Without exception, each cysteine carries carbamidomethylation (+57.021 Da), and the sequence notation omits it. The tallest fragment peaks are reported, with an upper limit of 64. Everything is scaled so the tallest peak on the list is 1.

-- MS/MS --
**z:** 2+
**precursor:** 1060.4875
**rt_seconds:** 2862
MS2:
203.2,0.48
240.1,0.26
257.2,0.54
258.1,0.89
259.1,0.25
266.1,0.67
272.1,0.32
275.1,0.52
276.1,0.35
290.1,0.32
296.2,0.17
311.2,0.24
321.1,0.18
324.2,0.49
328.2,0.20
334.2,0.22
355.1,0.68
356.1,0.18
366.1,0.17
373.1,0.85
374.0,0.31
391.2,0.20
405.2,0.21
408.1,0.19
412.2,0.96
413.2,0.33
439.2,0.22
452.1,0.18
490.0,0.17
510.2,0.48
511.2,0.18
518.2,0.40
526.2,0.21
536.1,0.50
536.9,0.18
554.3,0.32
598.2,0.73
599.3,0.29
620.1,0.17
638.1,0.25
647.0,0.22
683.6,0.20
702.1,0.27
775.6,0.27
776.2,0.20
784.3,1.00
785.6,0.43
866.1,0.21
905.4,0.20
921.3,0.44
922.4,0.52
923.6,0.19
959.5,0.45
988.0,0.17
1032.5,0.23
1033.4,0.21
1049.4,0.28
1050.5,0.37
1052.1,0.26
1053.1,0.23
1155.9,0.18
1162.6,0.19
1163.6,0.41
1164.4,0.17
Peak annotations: 275.1 [y2 +QK]; 412.2 [y3 +H]; 598.2 [y4 +W]; 784.3 [y5 +W]; 921.3 [y6 +H]; 1049.4 [y7 +Q]; 1162.6 [y8 +I]; 959.5 [y14++]; 203.2 [b2 +SD]; 290.1 [b3 +S]; 391.2 [b4 +T]; 554.3 [b5 +Y]; 257.2 [y2-H2O]; 1032.5 [y7-NH3]; 272.1 [b3-H2O]; 373.1 [b4-H2O]; 536.1 [b5-H2O]; 526.2 [a5]; 374.0 [b4-H2O iso1]; 413.2 [y3 iso1]; 599.3 [y4 iso1]
Top hit: SDSTYFQEIQHWWHQK (secure)
PTMs: none
Molecular formula: C98H130N26O28
Error: +2.7 ppm
Explained intensity: 43%
Taxon: Bacillus subtilis
Observed mass: 2118.960 Da

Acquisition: Source organism: Bacillus subtilis subsp. subtilis NCIB 3610 = ATCC 6051 = DSM 10. Sample details: strain: NCIB 3610; material: pellicle biofilm cells; time: 28 h. Protein cleavage by trypsin. The experiment used HCD for fragmentation. Fragments were measured at unit resolution, so match them within 0.5 m/z.